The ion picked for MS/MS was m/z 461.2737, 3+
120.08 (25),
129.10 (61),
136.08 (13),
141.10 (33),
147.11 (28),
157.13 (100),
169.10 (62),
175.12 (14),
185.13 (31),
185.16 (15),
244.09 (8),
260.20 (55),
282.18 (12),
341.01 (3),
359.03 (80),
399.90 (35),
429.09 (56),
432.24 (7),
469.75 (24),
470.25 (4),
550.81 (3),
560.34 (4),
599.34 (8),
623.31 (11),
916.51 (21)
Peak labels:
y1-H2O 129.10
y1 147.11
a2 157.13
b2 185.13
y2 260.20
b3 282.18
y12^3 399.90
y4 432.24
y11^2 550.81
y5 560.34
y12^2 599.34
y9 916.51
Candidate peptides:
- ALPAIADAVKGDLK [0.85]
- ALPAIADAVKGDIK [0.10]
Chemical formula: C62H108N16O19 | Calculated monoisotopic mass: 1380.7977 Da | Precursor mass error: +1.2 ppm | Intensity explained: 51% | Backbone bonds with an ion: 7 of 13 | Species: Pseudomonas putida | Measured neutral mass: 1380.799 Da | Order not shown by the fragments: A1-L2, A4-I5, A6-V9, G11-D12

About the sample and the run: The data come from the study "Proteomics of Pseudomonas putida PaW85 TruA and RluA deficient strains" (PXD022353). Organism: Pseudomonas putida KT2440. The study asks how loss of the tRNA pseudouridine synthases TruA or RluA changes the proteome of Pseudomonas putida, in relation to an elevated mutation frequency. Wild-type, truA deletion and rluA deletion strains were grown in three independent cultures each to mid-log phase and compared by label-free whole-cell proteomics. Sample conditions: strain: PaW85 (KT2440 isogenic); material: whole cells; genotype: wild type; medium: M9 glucose + casamino acids; time: mid-log phase. The peptides result from digestion with trypsin. Note that the instrument was LTQ Orbitrap XL.